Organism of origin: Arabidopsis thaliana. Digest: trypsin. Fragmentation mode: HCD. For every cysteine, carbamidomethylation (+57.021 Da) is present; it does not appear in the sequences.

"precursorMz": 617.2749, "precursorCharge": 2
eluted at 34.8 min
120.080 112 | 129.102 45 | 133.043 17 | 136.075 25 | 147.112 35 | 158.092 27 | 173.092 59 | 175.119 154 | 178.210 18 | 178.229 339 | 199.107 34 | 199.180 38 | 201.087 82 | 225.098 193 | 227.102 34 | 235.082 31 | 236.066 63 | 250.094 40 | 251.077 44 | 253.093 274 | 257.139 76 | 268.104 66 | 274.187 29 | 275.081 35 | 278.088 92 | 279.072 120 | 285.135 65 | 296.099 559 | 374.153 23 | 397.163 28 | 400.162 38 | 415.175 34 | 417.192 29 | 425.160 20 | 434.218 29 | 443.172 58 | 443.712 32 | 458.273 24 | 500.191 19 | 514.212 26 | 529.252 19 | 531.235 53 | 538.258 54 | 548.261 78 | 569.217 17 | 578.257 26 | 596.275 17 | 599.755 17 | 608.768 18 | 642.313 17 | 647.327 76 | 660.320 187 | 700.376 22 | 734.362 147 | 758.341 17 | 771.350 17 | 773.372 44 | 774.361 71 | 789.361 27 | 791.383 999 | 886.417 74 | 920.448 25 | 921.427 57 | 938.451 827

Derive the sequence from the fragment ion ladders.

The neutral mass calculated from the precursor m/z 617.2749 and charge 2+ is 1232.535 Da.

Reading from the C-terminal end, the y series starts at water plus a proton (19.018):
y1 175.119: +156.101 = R
y2 274.187: +99.068 = V
y3 434.218: +160.031 = C(+57.02)
y4 548.261: +114.043 = N
y5 647.327: +99.066 = V
y6 734.362: +87.035 = S
y7 791.383: +57.021 = G
y8 938.451: +147.068 = F
Subtract the last y ion from the whole peptide (MH+): 295.09 = a stretch of undetermined residues

The b series is read from the N-terminus and starts from a proton (1.007):
b 296.099: +295.092 = a stretch of undetermined residues
b 443.172: +147.073 = F
b 500.191: +57.019 = G

The steps fix [295.092 Da]FGSVNCVR, where a mass stands for residues that they leave open.

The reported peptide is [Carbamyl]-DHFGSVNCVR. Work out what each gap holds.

295.092 = [Carbamyl]-DH (calculated 295.092)
Total: 1232.536 Da calculated, 1232.535 Da from the precursor.

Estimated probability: 85%
Peak identities: 120.080 = imm(F); 133.043 = imm(C(cam)); 158.092 = y1-NH3; 175.119 = y1; 257.139 = internal HF-CO; 268.104 = a2; 274.187 = y2; 275.081 = internal NC; 278.088 = b2-H2O; 285.135 = internal HF; 296.099 = b2; 415.175 = a3; 417.192 = y3-NH3; 425.160 = b3-H2O; 434.218 = y3; 443.172 = b3; 500.191 = b4; 529.252 = y9-H2O++; 531.235 = y4-NH3; 538.258 = y9++; 548.261 = y4; 608.768 = prec-NH3++; 647.327 = y5; 734.362 = y6; 773.372 = y7-H2O; 774.361 = y7-NH3; 791.383 = y7; 920.448 = y8-H2O; 921.427 = y8-NH3; 938.451 = y8